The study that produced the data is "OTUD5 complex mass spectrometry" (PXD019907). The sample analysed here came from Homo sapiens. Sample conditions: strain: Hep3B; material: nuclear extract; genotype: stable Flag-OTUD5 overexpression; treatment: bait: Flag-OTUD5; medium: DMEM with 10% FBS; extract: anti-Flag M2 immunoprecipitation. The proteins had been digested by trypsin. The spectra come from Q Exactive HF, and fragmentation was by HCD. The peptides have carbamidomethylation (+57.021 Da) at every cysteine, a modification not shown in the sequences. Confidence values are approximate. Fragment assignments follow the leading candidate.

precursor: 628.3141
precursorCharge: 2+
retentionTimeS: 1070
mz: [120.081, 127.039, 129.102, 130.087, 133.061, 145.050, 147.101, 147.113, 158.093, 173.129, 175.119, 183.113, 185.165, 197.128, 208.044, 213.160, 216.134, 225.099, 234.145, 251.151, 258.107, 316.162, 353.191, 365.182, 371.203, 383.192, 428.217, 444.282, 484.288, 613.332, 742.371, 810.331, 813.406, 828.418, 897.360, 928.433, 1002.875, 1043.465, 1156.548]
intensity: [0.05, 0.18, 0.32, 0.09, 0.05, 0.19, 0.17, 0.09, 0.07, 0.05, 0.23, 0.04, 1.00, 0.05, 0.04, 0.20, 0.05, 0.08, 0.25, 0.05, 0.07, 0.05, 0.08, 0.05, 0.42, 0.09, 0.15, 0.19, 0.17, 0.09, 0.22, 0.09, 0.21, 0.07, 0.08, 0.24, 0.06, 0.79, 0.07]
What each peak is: y1 = 147.113; y2 = 234.145; y3 = 371.203; y4 = 484.288; y5 = 613.332; y6 = 742.371; y7 = 813.406; y8 = 928.433; y9 = 1043.465; y10 = 1156.548; b2 = 213.160; y1-H2O = 129.102; y1-NH3 = 130.087; y2-H2O = 216.134; y3-H2O = 353.191; a2 = 185.165; int HS = 225.099; int IH = 251.151
Interpretation: VLDDAEEIHSK
Match confidence: 99%
Runners-up: none found
PTMs: none | Chemical formula: C53H86N14O21 | Calculated mass: 1254.6092 Da | From protein: Small nuclear ribonucleoprotein E (SNRPE, P62304) | Protein's organism: Homo sapiens | Termini: one end was not made by the enzyme